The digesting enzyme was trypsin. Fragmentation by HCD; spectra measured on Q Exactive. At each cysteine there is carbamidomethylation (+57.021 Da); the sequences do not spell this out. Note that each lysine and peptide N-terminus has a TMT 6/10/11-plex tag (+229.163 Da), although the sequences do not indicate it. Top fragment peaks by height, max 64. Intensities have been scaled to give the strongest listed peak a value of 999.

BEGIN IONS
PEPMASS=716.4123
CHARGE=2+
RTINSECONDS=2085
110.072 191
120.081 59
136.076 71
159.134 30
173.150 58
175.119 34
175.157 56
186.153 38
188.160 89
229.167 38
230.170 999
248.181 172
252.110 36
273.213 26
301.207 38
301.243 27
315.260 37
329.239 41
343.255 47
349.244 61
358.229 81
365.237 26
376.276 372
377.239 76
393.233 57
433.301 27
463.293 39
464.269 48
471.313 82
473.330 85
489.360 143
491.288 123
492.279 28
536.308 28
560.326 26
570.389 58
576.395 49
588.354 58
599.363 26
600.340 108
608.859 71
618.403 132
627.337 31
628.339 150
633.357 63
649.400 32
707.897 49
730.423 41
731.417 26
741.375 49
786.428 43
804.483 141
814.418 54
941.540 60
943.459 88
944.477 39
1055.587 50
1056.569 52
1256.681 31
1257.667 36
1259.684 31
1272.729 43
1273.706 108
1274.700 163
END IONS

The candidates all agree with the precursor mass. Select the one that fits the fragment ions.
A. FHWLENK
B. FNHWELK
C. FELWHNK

The peptide is FNHWELK (B). Count the b and y ions that match: 3 for A, 11 for B and 3 for C.

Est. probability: 99%
Ions assigned: 110.072 = immonium H | 120.081 = immonium F | 230.170 = cleaved tag | 349.244 = a1 | 376.276 = y1 | 377.239 = b1 | 489.360 = y2 | 491.288 = b2 | 600.340 = a3 | 618.403 = y3 | 628.339 = b3 | 707.897 = p-NH3++ | 786.428 = a4 | 804.483 = y4 | 814.418 = b4 | 941.540 = y5 | 943.459 = b5 | 1055.587 = y6